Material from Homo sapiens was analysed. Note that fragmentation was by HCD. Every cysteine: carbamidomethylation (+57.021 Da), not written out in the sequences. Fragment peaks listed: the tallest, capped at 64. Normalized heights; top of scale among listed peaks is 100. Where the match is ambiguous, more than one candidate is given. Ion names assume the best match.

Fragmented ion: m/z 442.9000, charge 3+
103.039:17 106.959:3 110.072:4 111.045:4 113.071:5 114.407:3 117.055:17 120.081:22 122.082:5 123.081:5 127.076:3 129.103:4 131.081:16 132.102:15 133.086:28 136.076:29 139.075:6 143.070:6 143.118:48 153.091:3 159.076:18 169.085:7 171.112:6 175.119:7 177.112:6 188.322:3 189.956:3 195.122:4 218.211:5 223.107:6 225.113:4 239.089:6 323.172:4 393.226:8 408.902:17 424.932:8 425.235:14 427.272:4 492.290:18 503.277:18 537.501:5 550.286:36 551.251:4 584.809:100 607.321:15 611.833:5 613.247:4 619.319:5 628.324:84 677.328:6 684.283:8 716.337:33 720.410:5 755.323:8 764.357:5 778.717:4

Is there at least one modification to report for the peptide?
No, nothing to report.

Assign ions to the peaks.
175.119 y1 +R, 393.226 y3 +FA, 492.290 y4 +V, 607.321 y5 +D, 720.410 y6 +L, 503.277 y8²⁺ +ER, 584.809 y9²⁺ +Y, 628.324 y10²⁺ +S, 159.076 b2 +AS, 619.319 y10-H2O²⁺, 131.081 a2, 120.081 F immonium, 136.076 Y immonium

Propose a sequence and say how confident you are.
ASYERLDVFAR (prob. 0.99)

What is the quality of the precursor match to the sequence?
+4.0 ppm, based on a calculated m/z of 442.8982.